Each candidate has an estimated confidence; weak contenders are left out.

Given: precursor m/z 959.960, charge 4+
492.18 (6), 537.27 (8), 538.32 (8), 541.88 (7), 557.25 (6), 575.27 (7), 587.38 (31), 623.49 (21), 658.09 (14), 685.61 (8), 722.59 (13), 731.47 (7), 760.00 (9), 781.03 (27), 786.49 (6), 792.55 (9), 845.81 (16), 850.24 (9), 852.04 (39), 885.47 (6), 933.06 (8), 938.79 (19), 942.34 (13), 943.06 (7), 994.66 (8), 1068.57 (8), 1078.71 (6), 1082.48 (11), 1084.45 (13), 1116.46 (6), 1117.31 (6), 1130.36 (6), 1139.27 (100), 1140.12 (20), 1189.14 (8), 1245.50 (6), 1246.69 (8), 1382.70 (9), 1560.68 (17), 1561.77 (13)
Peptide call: (+229.16)-IGEFC(+57.02)M(+15.99)VYSEVPNFSEPNPEYSTQQAPNK(+229.16), probable
PTMs: a TMT 6/10/11-plex tag on the N-terminus, carbamidomethylation on C5, oxidation on M6 and a TMT 6/10/11-plex tag on K29
Theoretical neutral mass: 3835.8115 Da
Share of listed intensity explained: 55%
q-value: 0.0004
Protein: SOSS complex subunit B1 (NABP2, Q9BQ15)
Location: 95-123
Measured neutral mass: 3835.811 Da
Peaks accounted for:
* 1139.27 = y18 2+
* 852.04 = y13 2+
* 587.38 = y3
* 781.03 = b11 2+
* 623.49 = b8 2+
* 1560.68 = b11
* 1561.77 = b11 isotope
* 1082.48 = b7
* 994.66 = b15-H2O 2+
* 541.88 = b7 2+
* 731.47 = b10 2+
* 786.49 = y5
* 492.18 = b6 2+
* 1116.46 = b17 2+
* 1245.50 = b8

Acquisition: The sample analysed here came from Homo sapiens. Sample conditions: fraction: 5. Protein digestion was performed with trypsin. These are CID spectra acquired on Orbitrap Fusion Lumos. Fragment m/z values are accurate only to about 0.5.